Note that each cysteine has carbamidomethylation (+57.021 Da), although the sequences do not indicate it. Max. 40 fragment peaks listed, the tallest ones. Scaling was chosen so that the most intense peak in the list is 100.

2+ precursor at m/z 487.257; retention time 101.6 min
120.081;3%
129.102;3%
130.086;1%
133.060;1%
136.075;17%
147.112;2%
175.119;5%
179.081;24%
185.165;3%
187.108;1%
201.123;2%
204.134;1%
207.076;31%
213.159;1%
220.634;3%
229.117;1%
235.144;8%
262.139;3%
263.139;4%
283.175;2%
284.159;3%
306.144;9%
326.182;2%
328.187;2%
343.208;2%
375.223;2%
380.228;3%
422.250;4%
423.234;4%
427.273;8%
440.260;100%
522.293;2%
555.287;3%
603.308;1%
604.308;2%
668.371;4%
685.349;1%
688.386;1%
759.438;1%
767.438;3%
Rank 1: [+43.0058]-YVLDPPAR
Posterior probability: 0.99
Mods: carbamylation on the N-terminus | Source protein: Valine--tRNA ligase (VARS1, P26640) | Measured neutral mass: 972.499 Da | Order not fixed by the main ion series: P6-A7
Interpreted peaks: 440.260: y4; 207.076: b1; 179.081: a1; 136.075: Y immonium; 306.144: b2; 175.119: y1; 423.234: y4-NH3; 668.371: y6; 422.250: y4-H2O; 555.287: y5; 220.634: y4²⁺; 185.165: VL-CO internal; 767.438: y7; 343.208: y3; 201.123: LD-CO internal; 328.187: VLD internal; 326.182: y3-NH3; 229.117: LD internal; 213.159: VL internal

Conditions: Biological source: Homo sapiens. Experimental condition: run type: fraction series; strain: HEK293; material: cells; dose: 250 µg peptide; fraction: 01. Protease: trypsin. Ion dissociation was performed by HCD.